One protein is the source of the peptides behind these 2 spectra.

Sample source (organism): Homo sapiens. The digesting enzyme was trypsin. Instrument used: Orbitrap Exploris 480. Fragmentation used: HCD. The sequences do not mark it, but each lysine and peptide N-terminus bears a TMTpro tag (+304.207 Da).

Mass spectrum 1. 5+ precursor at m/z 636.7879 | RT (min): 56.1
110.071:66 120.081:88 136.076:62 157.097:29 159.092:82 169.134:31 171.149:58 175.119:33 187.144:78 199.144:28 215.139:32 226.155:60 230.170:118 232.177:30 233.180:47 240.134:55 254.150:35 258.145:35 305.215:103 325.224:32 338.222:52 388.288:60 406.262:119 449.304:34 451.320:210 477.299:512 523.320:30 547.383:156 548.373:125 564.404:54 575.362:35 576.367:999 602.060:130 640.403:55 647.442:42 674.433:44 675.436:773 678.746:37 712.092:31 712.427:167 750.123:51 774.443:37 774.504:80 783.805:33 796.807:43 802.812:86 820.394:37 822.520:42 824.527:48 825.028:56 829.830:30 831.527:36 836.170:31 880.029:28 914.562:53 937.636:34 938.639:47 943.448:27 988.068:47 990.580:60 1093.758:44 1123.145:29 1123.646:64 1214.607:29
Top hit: TAVVVGTITDDVRVQEVPKLK (99%)
Explained peaks:
internal-VG	157.10
internal-VV-CO	171.15
internal-TI-CO	187.14
internal-VV	199.14
internal-TI	215.14
internal-VGT-H2O	240.13
internal-VGT	258.15
whole tag	305.22
b1	406.26
a2	449.30
y1	451.32
b2	477.30
y4++	547.38
a3	548.37
y2	564.40
b3	576.37
y10+++	602.06
y11+++	640.40
a4	647.44
b4	675.44
y12+++	678.75
y13+++	712.43
y14+++	750.12
b5	774.50
y15+++	783.81
y16+++	802.81
b6	831.53
b7-H2O	914.56
y4	1093.76

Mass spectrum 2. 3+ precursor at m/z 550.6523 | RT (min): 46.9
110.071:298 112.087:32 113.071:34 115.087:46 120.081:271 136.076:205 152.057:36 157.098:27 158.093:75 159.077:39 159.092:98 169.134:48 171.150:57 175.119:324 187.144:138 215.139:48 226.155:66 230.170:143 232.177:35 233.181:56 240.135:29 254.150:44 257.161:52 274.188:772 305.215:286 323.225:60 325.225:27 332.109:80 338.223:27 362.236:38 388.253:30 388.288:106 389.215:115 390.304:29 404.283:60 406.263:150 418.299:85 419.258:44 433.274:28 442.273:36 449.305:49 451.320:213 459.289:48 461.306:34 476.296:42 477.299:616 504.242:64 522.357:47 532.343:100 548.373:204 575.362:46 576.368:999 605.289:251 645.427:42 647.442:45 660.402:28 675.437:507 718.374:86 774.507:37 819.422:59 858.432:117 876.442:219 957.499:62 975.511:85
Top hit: TAVVVGTITDDVR (99%)
Explained peaks:
R-NH3 immonium	112.09
internal-VG	157.10
y1-NH3	158.09
internal-GT	159.08
y1	175.12
internal-TI-CO	187.14
internal-TI	215.14
y2-NH3	257.16
y2	274.19
whole tag	305.22
internal-TDD	332.11
y3	389.22
b1	406.26
a2	449.31
b2-H2O	459.29
b2	477.30
y4	504.24
a3	548.37
b3	576.37
y5	605.29
a4	647.44
b4	675.44
y6	718.37
b5	774.51
y7	819.42
y8-H2O	858.43
y8	876.44
y9-H2O	957.50
y9	975.51

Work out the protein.
Large ribosomal subunit protein eL18 (RPL18, Q07020).

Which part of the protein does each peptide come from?
TAVVVGTITDDVR (79-91), TAVVVGTITDDVRVQEVPKLK (79-99).

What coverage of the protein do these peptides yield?
11% of the sequence (21 out of 188 residues).